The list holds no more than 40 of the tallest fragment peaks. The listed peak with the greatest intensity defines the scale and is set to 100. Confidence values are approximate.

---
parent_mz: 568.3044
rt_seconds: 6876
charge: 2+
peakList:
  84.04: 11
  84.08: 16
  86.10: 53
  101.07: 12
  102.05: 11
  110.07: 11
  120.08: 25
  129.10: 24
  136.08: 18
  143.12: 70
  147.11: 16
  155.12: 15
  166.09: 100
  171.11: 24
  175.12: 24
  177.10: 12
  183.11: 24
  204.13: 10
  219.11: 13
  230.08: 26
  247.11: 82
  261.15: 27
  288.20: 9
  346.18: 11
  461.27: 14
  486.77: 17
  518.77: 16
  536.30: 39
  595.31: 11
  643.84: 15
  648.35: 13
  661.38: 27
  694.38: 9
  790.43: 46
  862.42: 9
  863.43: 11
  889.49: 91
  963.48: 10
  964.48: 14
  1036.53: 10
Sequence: VM[Oxidation]VESITVGGK, almost certain
Calculated mass: 1134.5955 Da | Precursor mass error: -1.1 ppm | Matched intensity: 56% | Backbone bonds with an ion: 8 of 10 | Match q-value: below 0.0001 | Observed mass: 1134.594 Da
Peak assignments: 889.49 -> y9; 247.11 -> b2; 86.10 -> imm. L/I; 790.43 -> y8; 536.30 -> p-64^2+; 261.15 -> y3; 661.38 -> y7; 183.11 -> b2-64; 129.10 -> y1-18; 486.77 -> y10-64^2+; 518.77 -> y10^2+; 84.08 -> imm. K-17; 147.11 -> y1; 461.27 -> y5; 219.11 -> a2; 102.05 -> imm. E; 84.04 -> imm. E-18; 346.18 -> b3; 204.13 -> y2; 1036.53 -> y10

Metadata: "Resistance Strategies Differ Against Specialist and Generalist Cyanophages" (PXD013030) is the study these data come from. The sample: organism: Synechococcus; treatment: cyanophage infection. Enzyme: trypsin. Instrument: Q Exactive, HCD.